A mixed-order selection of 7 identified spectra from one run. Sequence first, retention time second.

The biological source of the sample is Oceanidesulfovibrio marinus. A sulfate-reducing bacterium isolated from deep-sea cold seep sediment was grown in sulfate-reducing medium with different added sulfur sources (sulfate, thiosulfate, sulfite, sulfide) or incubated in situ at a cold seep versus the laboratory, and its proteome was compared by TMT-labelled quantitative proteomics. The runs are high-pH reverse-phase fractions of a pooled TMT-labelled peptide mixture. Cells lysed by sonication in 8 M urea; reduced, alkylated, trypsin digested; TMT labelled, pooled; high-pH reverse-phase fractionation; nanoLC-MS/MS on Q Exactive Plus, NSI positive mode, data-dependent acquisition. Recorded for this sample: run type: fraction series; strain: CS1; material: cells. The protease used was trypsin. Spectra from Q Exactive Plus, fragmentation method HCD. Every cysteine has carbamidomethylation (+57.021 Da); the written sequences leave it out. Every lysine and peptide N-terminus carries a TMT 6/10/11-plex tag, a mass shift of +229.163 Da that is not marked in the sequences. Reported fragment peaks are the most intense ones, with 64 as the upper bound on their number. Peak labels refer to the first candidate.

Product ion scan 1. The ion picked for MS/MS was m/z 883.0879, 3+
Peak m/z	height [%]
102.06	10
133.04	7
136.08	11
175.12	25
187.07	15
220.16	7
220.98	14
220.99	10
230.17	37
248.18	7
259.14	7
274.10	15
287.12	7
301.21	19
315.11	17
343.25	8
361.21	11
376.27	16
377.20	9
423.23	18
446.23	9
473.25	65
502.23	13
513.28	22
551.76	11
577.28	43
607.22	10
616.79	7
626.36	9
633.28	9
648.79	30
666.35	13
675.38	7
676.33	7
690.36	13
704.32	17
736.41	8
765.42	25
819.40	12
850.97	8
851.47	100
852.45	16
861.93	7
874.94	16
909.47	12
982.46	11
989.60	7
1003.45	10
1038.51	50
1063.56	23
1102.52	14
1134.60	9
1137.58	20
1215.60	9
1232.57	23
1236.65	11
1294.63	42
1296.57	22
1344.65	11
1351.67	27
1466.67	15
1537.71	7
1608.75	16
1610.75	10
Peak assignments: 175.12 y1, 577.28 y5, 690.36 y6, 819.40 y7, 982.46 y8, 1296.57 y11, 648.79 y11²⁺, 343.25 b1, 666.35 b3, 765.42 b4, 852.45 b5, 909.47 b6, 1038.51 b7, 1137.58 b8, 1236.65 b9, 1351.67 b10, 259.14 y2-NH3, 513.28 y5-CH4SO, 626.36 y6-CH4SO, 1232.57 y11-CH4SO, 616.79 y11-CH4SO²⁺, 274.10 int SGE, 315.11 int PGC, 607.22 int PGCYE, 102.06 imm E, 133.04 imm C(cam), 136.08 imm Y, 230.17 cleaved tag
Suggested sequence: LYCVSGEVVDPGCYELPM[Oxidation]GTR
Estimated probability: 99%
Runners-up: none
Another precursor seems to contribute: AGDCAPMAVIEFTR/2 at m/z 883.94, with 423.23 y3, 473.25 b3, 633.28 b4, 704.32 b5, 1003.45 b8, 1063.56 y9, 1102.52 b9, 1134.60 y10, 1215.60 b10, 1294.63 y11, 1344.65 b11, 1466.67 y13
Eluted at 44.5 min

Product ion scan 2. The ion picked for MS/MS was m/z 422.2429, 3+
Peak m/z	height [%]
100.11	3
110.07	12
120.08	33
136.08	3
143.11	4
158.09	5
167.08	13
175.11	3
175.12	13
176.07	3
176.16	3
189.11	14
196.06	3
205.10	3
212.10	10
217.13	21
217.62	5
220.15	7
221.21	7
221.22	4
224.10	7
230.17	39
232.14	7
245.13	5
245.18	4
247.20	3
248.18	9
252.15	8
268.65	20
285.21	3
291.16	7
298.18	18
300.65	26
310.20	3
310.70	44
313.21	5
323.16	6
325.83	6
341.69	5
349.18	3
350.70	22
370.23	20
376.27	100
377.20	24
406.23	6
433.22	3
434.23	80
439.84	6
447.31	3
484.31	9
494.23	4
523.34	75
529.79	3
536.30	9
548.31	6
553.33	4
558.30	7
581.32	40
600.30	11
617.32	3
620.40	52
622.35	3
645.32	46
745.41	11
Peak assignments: 376.27 y1, 523.34 y2, 620.40 y3, 310.70 y3²⁺, 377.20 b1, 434.23 b2, 645.32 b4, 370.23 b2-CH4SO, 581.32 b4-CH4SO, 406.23 a2, 617.32 a4, 212.10 int PN, 217.13 int PF-CO, 245.13 int PF, 120.08 imm F, 230.17 cleaved tag
Suggested sequence: M[Oxidation]GPNPFK
Estimated probability: 99%
Runners-up: none
Eluted at 27.4 min

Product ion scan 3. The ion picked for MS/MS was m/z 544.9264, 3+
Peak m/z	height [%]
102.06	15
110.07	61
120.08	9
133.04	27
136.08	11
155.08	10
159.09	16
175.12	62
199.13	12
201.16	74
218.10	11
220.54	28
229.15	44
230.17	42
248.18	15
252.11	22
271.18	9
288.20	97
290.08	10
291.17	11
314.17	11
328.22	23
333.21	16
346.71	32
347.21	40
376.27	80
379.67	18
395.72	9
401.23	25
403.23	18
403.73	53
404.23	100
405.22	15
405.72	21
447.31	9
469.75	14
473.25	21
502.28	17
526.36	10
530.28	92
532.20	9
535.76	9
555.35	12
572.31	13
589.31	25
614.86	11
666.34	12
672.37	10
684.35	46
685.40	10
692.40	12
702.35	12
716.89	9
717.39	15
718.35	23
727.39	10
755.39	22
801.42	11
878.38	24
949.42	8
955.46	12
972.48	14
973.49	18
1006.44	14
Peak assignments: 175.12 y1, 288.20 y2, 403.23 y3, 589.31 y4, 718.35 y5, 878.38 y6, 949.42 y7, 1006.44 y8, 401.23 b2, 530.28 b3, 684.35 b5, 755.39 b6, 271.18 y2-NH3, 666.34 b5-H2O, 502.28 a3, 727.39 a6, 102.06 imm E, 133.04 imm C(cam), 159.09 imm W, 230.17 cleaved tag
Suggested sequence: GNEPGACEWDLR
Estimated probability: 99%
Runners-up: none
Eluted at 28.1 min

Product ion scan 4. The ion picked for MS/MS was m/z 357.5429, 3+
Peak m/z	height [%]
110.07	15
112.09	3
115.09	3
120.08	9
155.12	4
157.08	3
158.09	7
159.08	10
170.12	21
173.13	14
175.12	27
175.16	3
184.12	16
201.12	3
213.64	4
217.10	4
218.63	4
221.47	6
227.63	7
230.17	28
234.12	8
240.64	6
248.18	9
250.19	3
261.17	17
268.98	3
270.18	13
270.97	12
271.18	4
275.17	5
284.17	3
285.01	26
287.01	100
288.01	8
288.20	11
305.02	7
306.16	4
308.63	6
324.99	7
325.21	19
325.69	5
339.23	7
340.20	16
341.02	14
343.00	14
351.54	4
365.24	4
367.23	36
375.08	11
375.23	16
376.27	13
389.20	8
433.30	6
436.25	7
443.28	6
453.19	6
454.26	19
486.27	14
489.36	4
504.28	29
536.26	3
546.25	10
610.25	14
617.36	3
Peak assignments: 175.12 y1, 288.20 y2, 375.23 y3, 504.28 y4, 617.36 y5, 367.23 b1, 184.12 b1²⁺, 454.26 b2, 227.63 b2²⁺, 284.17 b3²⁺, 158.09 y1-NH3, 271.18 y2-NH3, 486.27 y4-H2O, 436.25 b2-H2O, 218.63 b2-H2O²⁺, 275.17 b3-H2O²⁺, 339.23 a1, 351.54 precursor-H2O³⁺, 110.07 imm H, 112.09 imm R-NH3, 230.17 cleaved tag
Suggested sequence: HSIESIR
Estimated probability: 99%
Runners-up: none
Eluted at 12.0 min

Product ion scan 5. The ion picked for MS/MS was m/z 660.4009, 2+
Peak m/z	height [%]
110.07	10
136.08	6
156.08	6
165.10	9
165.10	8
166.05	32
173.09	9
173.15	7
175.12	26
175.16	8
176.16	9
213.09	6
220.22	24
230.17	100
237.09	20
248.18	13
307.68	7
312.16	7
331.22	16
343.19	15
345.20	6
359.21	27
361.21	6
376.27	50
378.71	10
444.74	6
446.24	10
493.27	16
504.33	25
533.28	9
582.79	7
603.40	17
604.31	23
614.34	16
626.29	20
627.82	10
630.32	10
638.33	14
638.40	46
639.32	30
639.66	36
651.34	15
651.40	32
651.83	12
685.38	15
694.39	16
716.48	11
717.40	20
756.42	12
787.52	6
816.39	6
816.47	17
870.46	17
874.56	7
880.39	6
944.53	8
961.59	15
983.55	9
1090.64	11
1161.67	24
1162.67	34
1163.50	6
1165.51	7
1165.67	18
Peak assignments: 376.27 y1, 504.33 y2, 603.40 y3, 716.48 y4, 787.52 y5, 874.56 y6, 961.59 y7, 359.21 b1, 446.24 b2, 533.28 b3, 604.31 b4, 717.40 b5, 816.47 b6, 944.53 b7, 331.22 a1, 651.40 precursor-H2O²⁺, 230.17 cleaved tag
Suggested sequence: ESSALVQK
Estimated probability: 99%
Runners-up: none
Eluted at 22.2 min

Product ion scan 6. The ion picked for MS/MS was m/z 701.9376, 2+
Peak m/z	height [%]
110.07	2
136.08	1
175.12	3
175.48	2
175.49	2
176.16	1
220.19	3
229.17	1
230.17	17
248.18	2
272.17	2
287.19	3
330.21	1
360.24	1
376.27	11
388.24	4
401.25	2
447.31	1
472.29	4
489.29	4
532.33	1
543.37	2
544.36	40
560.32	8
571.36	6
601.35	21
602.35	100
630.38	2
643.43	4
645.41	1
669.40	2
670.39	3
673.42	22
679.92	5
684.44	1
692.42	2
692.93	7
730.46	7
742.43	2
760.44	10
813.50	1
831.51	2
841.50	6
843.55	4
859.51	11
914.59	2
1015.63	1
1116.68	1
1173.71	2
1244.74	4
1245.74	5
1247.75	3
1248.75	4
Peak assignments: 376.27 y1, 447.31 y2, 544.36 y3, 643.43 y4, 730.46 y5, 843.55 y6, 914.59 y7, 1015.63 y8, 1116.68 y9, 287.19 b1, 388.24 b2, 489.29 b3, 560.32 b4, 760.44 b6, 859.51 b7, 742.43 b6-H2O, 841.50 b7-H2O, 360.24 a2, 532.33 a4, 831.51 a7, 692.93 precursor-H2O²⁺, 230.17 cleaved tag
Suggested sequence: GTTALSVPAK
Estimated probability: 99%
Runners-up: none
Eluted at 29.6 min

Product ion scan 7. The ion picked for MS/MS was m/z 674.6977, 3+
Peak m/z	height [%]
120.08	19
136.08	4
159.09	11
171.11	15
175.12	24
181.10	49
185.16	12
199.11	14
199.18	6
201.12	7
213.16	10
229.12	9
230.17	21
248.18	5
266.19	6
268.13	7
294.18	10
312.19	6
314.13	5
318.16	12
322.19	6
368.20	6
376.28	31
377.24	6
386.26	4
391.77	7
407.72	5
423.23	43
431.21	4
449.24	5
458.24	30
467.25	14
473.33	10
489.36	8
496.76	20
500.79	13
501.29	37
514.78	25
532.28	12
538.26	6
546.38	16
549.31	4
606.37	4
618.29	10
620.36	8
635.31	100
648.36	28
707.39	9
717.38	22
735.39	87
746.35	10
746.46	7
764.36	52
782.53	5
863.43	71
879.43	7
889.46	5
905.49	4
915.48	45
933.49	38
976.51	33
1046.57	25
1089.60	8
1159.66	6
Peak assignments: 175.12 y1, 322.19 y2, 423.23 y3, 538.26 y4, 635.31 y5, 318.16 y5²⁺, 764.36 y6, 863.43 y7, 976.51 y8, 1089.60 y9, 386.26 b2, 501.29 b3, 648.36 b4, 735.39 b5, 933.49 b7, 1046.57 b8, 1159.66 b9, 618.29 y5-NH3, 746.35 y6-H2O, 717.38 b5-H2O, 915.48 b7-H2O, 620.36 a4, 707.39 a5, 905.49 a7, 171.11 int PT-CO, 181.10 int PT-H2O, 185.16 int LV-CO, 199.11 int PT, 201.12 int VE-CO, 213.16 int LV, 229.12 int VE, 294.18 int PTL-H2O, 312.19 int PTL, 314.13 int PDT, 120.08 imm F, 230.17 cleaved tag
Suggested sequence: GVDFSPTLLVEPDTFR
Estimated probability: 99%
Runners-up: none
Eluted at 54.2 min